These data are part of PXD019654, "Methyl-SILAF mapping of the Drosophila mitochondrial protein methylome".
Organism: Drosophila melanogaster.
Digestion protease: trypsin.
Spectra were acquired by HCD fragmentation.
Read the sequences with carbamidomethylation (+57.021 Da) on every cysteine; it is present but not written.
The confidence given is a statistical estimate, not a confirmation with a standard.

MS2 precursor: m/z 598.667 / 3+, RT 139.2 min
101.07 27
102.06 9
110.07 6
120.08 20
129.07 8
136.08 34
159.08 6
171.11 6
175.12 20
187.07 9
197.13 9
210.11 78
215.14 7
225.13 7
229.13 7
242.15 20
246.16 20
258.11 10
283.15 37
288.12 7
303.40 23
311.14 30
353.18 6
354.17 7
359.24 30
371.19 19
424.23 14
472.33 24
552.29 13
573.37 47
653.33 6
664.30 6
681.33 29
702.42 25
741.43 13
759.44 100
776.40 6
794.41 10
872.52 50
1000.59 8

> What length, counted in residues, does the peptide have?
Number of residues: 15.

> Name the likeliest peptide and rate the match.
#1 YFLQEIQLGETLIAR, 0.99

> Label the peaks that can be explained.
* 101.07 = imm(Q)
* 102.06 = imm(E)
* 120.08 = imm(F)
* 136.08 = imm(Y)
* 159.08 = internal-GE-CO
* 171.11 = internal-LG
* 175.12 = y1
* 187.07 = internal-GE
* 197.13 = internal-TL-H2O
* 215.14 = internal-TL
* 229.13 = y2-NH3
* 242.15 = internal-LQ
* 246.16 = y2
* 258.11 = internal-QE
* 283.15 = a2
* 288.12 = internal-GET
* 311.14 = b2
* 353.18 = internal-LQE-H2O
* 359.24 = y3
* 371.19 = internal-LQE
* 424.23 = b3
* 472.33 = y4
* 552.29 = b4
* 573.37 = y5
* 653.33 = a5
* 664.30 = b5-NH3
* 681.33 = b5
* 702.42 = y6
* 741.43 = y7-H2O
* 759.44 = y7
* 776.40 = b6-H2O
* 794.41 = b6
* 872.52 = y8
* 1000.59 = y9

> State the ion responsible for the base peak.
The peak at m/z 759.44 comes from y7, that is, the last 7 residues (GETLIAR), charge 1+.